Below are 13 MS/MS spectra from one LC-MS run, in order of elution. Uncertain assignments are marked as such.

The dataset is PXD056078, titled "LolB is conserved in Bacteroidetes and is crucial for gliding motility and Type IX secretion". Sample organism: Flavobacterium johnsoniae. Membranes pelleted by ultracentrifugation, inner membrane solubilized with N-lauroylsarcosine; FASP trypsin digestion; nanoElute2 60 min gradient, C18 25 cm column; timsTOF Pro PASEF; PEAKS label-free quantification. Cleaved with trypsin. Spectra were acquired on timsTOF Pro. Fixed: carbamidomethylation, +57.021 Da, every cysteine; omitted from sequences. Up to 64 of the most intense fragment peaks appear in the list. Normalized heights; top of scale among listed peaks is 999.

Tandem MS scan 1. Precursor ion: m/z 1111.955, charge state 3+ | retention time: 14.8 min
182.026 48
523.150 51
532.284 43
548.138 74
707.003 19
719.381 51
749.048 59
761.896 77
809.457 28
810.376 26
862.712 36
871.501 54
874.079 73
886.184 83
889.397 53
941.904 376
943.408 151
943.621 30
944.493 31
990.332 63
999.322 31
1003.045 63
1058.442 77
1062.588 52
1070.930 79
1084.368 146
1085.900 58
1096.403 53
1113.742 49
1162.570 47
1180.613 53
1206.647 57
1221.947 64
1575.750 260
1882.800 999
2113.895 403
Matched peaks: none made
Match: not identified
Observed mass: 3332.843 Da

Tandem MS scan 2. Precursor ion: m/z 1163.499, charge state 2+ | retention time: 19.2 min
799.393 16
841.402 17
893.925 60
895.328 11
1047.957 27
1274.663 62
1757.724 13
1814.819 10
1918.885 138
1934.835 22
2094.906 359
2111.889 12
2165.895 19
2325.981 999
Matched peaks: none made
Match: no peptide assigned
Observed mass: 2324.983 Da

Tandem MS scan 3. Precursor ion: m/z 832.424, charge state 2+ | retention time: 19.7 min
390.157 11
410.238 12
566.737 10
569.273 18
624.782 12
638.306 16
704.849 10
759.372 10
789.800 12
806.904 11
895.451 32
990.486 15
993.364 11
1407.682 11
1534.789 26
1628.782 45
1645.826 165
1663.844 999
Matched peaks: none made
Match: unidentified
Observed mass: 1662.833 Da

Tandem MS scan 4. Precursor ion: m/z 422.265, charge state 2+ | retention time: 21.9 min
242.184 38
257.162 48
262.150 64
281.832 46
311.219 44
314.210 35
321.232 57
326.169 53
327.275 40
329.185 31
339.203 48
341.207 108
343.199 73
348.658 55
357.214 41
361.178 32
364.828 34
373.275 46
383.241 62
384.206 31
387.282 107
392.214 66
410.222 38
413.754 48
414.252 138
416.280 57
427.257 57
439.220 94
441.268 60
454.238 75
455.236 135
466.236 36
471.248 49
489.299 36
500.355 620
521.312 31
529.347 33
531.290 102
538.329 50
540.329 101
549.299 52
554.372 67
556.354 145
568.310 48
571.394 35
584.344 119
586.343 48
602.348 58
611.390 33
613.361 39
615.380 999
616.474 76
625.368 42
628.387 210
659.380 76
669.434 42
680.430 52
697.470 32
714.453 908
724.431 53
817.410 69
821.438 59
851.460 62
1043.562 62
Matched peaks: none made
Match: unknown
Observed mass: 842.515 Da

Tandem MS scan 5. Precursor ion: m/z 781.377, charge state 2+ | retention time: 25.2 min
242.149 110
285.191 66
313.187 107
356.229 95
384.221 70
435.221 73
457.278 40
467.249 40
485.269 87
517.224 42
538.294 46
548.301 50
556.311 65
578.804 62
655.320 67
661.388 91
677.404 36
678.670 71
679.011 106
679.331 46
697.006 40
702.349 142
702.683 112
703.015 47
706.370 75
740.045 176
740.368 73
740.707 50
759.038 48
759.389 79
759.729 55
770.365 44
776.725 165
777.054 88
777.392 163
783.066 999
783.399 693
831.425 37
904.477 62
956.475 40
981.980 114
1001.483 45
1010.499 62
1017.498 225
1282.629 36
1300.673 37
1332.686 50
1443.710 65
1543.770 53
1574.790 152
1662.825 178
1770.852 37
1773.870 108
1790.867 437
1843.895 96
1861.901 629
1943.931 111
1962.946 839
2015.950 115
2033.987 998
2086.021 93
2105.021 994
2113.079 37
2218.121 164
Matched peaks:
517.224,b5
Match: VTNSDPNWTVTAEK
Match probability: 0.45
Not ruled out: something unlisted (confidence 0.55)
Observed mass: 1560.739 Da

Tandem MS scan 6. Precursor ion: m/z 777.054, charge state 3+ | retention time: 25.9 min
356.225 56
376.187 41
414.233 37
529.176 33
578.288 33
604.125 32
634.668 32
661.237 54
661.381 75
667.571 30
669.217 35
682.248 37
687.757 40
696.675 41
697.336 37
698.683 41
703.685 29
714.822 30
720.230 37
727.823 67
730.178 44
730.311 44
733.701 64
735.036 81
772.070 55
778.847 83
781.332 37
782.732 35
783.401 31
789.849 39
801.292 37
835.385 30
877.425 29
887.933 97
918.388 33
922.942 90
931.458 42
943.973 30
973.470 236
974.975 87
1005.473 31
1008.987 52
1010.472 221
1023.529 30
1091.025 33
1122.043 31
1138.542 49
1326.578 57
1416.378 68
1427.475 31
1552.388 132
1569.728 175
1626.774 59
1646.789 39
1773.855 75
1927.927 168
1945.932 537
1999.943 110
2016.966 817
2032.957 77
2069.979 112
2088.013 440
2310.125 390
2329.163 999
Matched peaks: none made
Match: not identified
Observed mass: 2328.140 Da

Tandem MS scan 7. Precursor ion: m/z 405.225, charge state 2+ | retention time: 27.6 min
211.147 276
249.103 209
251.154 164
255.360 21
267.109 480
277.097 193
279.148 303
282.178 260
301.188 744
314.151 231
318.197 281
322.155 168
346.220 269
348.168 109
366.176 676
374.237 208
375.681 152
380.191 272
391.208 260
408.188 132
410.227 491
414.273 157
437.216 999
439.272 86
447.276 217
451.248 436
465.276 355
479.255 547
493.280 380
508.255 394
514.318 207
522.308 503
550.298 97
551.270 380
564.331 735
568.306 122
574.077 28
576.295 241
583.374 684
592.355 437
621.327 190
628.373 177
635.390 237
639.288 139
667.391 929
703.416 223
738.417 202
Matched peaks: none made
Match: none found
Observed mass: 808.435 Da

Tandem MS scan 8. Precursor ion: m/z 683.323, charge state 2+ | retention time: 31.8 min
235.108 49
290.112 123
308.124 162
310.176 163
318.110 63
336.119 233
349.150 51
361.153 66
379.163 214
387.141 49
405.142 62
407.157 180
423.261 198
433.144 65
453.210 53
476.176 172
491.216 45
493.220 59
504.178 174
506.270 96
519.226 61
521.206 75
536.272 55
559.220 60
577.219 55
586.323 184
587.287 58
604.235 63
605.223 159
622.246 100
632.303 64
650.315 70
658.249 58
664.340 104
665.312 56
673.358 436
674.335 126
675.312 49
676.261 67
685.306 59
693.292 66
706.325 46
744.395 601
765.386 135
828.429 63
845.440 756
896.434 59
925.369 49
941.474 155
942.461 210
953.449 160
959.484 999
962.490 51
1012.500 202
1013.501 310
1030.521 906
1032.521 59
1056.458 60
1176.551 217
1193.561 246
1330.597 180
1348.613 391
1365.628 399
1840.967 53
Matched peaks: none made
Match: no peptide assigned
Observed mass: 1364.631 Da
A peptide near this m/z would explain some peaks: NGYANTASYLYK, 2+, precursor 682.82. Ions: y2 310.176, y3 423.261, y4 586.323, y5 673.358, y6 744.395, y7 845.440, y8 959.484, y9 1030.521

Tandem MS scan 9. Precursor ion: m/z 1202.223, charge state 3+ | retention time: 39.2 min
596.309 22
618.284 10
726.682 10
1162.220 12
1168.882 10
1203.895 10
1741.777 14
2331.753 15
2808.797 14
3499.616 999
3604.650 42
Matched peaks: none made
Match: unassigned
Observed mass: 3603.647 Da

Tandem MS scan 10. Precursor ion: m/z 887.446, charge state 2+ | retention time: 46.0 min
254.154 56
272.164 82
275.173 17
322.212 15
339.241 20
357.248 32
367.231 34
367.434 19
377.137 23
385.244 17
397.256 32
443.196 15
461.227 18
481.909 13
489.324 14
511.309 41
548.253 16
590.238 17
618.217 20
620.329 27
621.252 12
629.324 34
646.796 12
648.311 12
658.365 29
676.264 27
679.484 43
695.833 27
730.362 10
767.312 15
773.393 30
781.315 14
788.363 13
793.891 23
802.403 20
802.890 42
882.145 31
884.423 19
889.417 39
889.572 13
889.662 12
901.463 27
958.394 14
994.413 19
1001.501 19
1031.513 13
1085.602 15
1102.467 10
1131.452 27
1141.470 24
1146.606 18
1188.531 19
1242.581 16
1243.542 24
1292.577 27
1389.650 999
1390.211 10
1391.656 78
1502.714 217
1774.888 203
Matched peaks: none made
Match: not identified
Observed mass: 1772.877 Da

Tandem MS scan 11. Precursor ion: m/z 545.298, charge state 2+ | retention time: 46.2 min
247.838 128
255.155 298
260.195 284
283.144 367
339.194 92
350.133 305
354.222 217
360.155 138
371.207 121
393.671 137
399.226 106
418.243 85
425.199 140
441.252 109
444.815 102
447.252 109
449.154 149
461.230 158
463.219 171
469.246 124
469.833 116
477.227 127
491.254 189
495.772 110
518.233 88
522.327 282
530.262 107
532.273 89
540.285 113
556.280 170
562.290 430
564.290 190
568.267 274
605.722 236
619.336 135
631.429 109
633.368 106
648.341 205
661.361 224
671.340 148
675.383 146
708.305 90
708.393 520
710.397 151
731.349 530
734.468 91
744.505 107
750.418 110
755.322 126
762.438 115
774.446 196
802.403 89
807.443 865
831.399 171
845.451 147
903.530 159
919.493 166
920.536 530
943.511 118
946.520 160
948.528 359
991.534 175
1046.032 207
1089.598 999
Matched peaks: none made
Match: no peptide assigned
Observed mass: 1088.581 Da

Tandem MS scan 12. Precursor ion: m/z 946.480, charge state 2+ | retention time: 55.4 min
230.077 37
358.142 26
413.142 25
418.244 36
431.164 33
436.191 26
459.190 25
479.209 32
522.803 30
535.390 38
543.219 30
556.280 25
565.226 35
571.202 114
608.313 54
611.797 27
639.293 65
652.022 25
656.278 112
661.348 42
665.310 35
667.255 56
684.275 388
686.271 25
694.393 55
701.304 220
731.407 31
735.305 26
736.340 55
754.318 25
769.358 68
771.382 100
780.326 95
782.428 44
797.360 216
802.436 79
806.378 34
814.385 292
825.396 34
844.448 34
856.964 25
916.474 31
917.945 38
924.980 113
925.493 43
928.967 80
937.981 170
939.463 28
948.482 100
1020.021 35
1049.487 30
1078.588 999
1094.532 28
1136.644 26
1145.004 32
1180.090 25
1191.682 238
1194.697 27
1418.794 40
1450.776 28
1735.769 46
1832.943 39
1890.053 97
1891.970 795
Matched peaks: none made
Match: not identified
Observed mass: 1890.945 Da

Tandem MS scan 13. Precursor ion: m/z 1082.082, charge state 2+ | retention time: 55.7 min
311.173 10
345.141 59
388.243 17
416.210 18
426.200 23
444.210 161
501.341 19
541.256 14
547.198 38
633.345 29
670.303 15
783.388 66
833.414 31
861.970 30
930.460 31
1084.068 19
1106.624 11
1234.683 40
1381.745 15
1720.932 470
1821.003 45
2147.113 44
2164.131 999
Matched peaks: none made
Match: unassigned
Observed mass: 2162.149 Da
A peptide near this m/z would explain some peaks: TDGAVPEIFGANYNTLLAGIK, 2+, precursor 1082.56. Ions: b4 345.141, b5 444.210, y5 501.341, b7 670.303, b8 783.388, b9 930.460, y10 1106.624, y12 1234.683, y13 1381.745, y16 1720.932